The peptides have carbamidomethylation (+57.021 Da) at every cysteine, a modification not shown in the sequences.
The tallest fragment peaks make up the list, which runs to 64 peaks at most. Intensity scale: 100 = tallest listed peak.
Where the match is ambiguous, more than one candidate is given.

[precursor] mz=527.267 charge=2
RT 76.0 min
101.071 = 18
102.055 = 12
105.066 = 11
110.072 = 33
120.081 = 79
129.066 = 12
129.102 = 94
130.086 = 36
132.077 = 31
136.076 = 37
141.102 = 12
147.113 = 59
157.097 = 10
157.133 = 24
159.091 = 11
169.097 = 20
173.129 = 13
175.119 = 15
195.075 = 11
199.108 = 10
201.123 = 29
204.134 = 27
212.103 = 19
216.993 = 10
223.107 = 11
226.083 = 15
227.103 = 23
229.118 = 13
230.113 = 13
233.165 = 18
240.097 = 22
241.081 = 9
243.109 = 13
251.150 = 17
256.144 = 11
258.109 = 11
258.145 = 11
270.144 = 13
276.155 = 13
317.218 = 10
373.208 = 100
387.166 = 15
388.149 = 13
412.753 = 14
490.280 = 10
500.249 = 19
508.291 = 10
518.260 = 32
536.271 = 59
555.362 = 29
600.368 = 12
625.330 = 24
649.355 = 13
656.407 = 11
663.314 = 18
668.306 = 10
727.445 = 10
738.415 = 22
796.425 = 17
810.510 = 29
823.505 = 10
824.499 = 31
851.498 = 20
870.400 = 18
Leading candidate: QEFIYPEK
Estimated confidence: 0.99
Formula: C50H72N10O15
Monoisotopic mass: 1052.5179 Da
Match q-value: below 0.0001
Taxon: Homo sapiens
Precursor neutral mass: 1052.519 Da
Order not shown by the fragments: Q1-E2
Fragment annotation: 101.071 is a1+, 102.055 is immonium E, 120.081 is immonium F, 129.102 is y1-H2O+, 130.086 is y1-NH3+, 136.076 is immonium Y, 147.113 is y1+, 199.108 is internal PE-CO, 227.103 is internal PE, 230.113 is a2+, 240.097 is b2-H2O+, 241.081 is b2-NH3+, 258.109 is b2+, 258.145 is y2-H2O+, 276.155 is y2+, 373.208 is y3+, 387.166 is b3-H2O+, 388.149 is b3-NH3+, 500.249 is b4-H2O+, 518.260 is b4+, 536.271 is y4+, 649.355 is y5+, 663.314 is b5-H2O+, 796.425 is y6+

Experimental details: Source species: Homo sapiens. The enzyme used for digestion was trypsin. Data were collected with HCD fragmentation on Q Exactive HF.